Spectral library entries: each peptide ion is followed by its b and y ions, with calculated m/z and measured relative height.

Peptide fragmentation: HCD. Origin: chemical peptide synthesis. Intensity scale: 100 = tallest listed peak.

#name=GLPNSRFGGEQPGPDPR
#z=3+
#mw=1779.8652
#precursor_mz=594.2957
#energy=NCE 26
Product m/z  RA  label
171.1128  11  b2
175.1190  3  y1
242.6293  2  y4^2+
268.1656  1  b3
271.1401  1  y5^2+
272.1717  100  y2
319.6665  40  y6^2+
383.6957  1  y7^2+
484.2514  8  y4
508.2514  1  b10^2+
541.2729  10  y5
572.2807  5  b11^2+
578.7727  1  y11^2+
620.8071  1  b12^2+
625.3416  1  b6
638.3256  72  y6
649.3178  1  b13^2+
656.8233  1  y12^2+
700.3393  6  y13^2+
755.3577  1  b15^2+
757.3608  9  y14^2+
766.3842  2  y7
772.4100  1  b7
805.8871  79  y15^2+
862.4291  1  y16^2+
886.4530  1  b9
1015.4955  5  b10
1143.5542  12  b11

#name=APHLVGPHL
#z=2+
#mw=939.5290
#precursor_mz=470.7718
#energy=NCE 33
Product m/z  RA  label
132.1019  3  y1
169.0972  14  b2
269.1608  31  y2
306.1561  27  b3
336.6950  3  b7^2+
366.2136  21  y3
386.7269  100  y7^2+
405.2245  13  b8^2+
419.2401  10  b4
423.2350  45  y4
435.2532  37  y8^2+
518.3085  5  b5
522.3035  71  y5
575.3300  17  b6
635.3875  66  y6
672.3828  10  b7
772.4464  44  y7
809.4417  1  b8
869.4992  3  y8

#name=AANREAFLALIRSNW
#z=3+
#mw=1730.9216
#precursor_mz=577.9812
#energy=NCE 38
Product m/z  RA  label
143.0815  4  b2
205.0972  15  y1
257.1244  1  b3
271.6377  2  b5^2+
307.1562  4  b6^2+
319.1401  3  y2
380.6905  4  b7^2+
394.7243  1  y6^2+
406.1721  2  y3
413.2256  11  b4
437.2325  4  b8^2+
472.7511  1  b9^2+
542.2681  18  b5
562.2732  28  y4
613.3052  49  b6
663.8857  5  b12^2+
675.3573  77  y5
707.4017  2  b13^2+
738.4095  1  y12^2+
760.3737  100  b7
764.4232  11  b14^2+
788.4413  64  y6
795.4310  3  y13^2+
830.9495  2  y14^2+
859.4785  73  y7
873.4577  28  b8
944.4948  26  b9
972.5625  11  y8
1057.5789  5  b10
1119.6310  1  y9

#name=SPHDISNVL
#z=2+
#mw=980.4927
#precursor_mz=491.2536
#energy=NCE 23
Product m/z  RA  label
132.1019  46  y1
185.0921  1  b2
231.1703  13  y2
319.1506  1  b6^2+
322.1510  1  b3
345.2133  1  y3
376.1721  18  b7^2+
425.7063  39  b8^2+
432.2453  1  y4
437.1779  2  b4
550.2620  9  b5
637.2940  5  b6
751.3369  100  b7
797.4152  1  y7
850.4053  57  b8

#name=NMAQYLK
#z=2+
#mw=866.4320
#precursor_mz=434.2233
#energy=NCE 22
Product m/z  RA  label
147.1128  9  y1
246.0907  20  b2
260.1969  4  y2
311.6816  1  y5^2+
317.1278  5  b3
377.2018  7  y6^2+
423.2602  6  y3
445.1864  1  b4
551.3188  18  y4
608.2497  1  b5
622.3559  100  y5
721.3338  1  b6
753.3964  11  y6

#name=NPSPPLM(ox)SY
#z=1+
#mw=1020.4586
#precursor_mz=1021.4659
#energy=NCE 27
Product m/z  RA  label
212.1030  3  b2
299.1350  1  b3
396.1878  2  b4
416.1486  2  y3
606.3246  3  b6
626.2854  6  y5
723.3382  100  y6
753.3600  4  b7
810.3702  11  y7
907.4230  6  y8